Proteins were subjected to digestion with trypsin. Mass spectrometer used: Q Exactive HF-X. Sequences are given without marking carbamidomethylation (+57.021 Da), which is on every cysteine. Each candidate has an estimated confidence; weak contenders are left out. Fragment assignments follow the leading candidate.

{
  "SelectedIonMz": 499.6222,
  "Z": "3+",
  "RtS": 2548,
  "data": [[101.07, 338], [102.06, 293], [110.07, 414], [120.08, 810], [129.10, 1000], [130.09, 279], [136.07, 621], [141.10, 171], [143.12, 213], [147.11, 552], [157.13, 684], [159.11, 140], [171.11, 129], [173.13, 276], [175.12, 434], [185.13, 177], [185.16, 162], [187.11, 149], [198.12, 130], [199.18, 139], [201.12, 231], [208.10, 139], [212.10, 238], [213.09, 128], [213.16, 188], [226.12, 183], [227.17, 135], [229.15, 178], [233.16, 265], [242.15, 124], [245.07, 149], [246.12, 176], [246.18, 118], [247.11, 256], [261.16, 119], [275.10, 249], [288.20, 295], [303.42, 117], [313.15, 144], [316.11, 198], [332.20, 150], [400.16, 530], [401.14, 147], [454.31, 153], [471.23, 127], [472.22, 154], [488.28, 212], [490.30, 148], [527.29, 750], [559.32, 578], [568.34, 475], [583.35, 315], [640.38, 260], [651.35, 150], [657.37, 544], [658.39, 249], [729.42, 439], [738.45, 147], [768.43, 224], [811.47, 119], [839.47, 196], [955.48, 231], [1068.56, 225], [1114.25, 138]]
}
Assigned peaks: {"immonium Q": 101.07, "immonium E": 102.06, "y1": 175.12, "internal VAA": 242.15, "y2": 288.20, "y4": 488.28, "b5": 527.29, "y5": 559.32, "b6": 640.38, "y6": 658.39, "y7": 729.42, "b7": 768.43, "a8": 811.47, "b8": 839.47}
Call: RVAAELQAVAAELR
Confidence: 99%
Theoretical neutral mass: 1495.8471 Da
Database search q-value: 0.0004
Measured neutral mass: 1495.845 Da
Order taken from the database: R1-E5, A11-E12